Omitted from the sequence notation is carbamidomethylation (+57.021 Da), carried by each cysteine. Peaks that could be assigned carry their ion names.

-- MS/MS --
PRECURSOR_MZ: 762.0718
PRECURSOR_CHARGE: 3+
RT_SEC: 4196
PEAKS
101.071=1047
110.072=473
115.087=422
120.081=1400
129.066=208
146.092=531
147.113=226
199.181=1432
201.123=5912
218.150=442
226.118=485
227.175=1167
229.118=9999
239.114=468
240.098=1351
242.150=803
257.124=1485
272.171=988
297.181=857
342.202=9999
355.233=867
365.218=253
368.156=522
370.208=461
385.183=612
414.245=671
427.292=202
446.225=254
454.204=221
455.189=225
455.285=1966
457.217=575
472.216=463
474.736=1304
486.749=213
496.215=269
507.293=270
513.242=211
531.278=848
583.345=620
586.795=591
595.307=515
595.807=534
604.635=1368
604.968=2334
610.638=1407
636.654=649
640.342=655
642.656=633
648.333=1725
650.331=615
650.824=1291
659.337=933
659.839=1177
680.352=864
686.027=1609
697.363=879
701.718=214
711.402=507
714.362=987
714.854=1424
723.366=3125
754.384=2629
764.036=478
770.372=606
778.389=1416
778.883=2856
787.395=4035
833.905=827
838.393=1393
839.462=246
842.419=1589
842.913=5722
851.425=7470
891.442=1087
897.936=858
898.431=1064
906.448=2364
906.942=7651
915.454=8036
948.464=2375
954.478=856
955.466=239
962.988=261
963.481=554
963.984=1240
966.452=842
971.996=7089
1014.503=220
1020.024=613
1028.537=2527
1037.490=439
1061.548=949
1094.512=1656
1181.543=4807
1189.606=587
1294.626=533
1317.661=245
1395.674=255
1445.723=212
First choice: unassigned

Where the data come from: The sample comes from Homo sapiens. Sample details: strain: U2OS; material: cells; extract: SUMO-modified peptides enriched; method: Q Exactive HF, unfractionated; fraction: unfractionated. The experiment used HCD for fragmentation.